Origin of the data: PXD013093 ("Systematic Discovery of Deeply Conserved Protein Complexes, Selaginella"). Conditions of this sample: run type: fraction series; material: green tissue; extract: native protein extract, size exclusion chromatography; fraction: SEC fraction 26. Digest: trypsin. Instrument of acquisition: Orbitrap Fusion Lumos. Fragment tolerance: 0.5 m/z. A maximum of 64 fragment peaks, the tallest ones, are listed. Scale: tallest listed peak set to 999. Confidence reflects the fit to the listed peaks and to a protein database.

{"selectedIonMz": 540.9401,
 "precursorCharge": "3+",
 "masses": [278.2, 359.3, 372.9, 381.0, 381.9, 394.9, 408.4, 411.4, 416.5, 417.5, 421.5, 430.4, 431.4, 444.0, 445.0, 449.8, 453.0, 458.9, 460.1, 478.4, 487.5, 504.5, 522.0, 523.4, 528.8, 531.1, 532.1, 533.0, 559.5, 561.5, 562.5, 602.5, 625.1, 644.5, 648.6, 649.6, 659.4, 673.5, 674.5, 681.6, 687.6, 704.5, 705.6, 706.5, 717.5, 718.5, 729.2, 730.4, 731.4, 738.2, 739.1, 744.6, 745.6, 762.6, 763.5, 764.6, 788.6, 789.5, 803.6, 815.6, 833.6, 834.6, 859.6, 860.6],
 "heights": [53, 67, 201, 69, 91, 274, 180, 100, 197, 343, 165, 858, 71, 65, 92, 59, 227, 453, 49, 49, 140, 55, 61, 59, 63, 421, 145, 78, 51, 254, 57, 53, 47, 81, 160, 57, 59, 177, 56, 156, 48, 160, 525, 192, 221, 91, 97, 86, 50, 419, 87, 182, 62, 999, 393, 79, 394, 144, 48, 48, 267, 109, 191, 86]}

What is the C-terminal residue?
Lysine (K).

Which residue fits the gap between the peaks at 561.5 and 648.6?
The spacing of 87.1 matches serine (S), whose residue mass is 87.0.

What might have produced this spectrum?
SKDEAWAAGGSGMLLK [0.99]

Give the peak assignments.
- b6^2, 359.3
- y8^2, 381.9
- b7^2, 394.9
- y9^2, 417.5
- b8-H2O^2, 421.5
- b8^2, 430.4
- y10^2, 453.0
- b9^2, 458.9
- b10^2 or y4-NH3, 487.5
- y4, 504.5
- b11^2, 531.1
- b12^2, 559.5
- y5, 561.5
- y5 13C, 562.5
- b13^2, 625.1
- y6, 648.6
- y6 13C, 649.6
- b14^2, 681.6
- y7-H2O, 687.6
- y7, 705.6
- y7 13C, 706.5
- b6, 717.5
- b6 13C, 718.5
- b15-H2O^2, 729.2
- b15^2, 738.2
- y8, 762.6
- y8 13C, 763.5
- b7, 788.6
- b7 13C, 789.5
- y9-H2O, 815.6
- y9, 833.6
- y9 13C, 834.6
- b8, 859.6
- b8 13C, 860.6

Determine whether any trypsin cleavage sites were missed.
missed=1; after K2.

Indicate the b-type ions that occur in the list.
b6, b7, b8, b9, b11, b12, b13, b14 and b15.

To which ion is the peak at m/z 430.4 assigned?
The peak at m/z 430.4 is the ion b8^2, which here means the first 8 residues (SKDEAWAA), charge 2+.

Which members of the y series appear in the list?
y4, y5, y6, y7, y8, y9 and y10.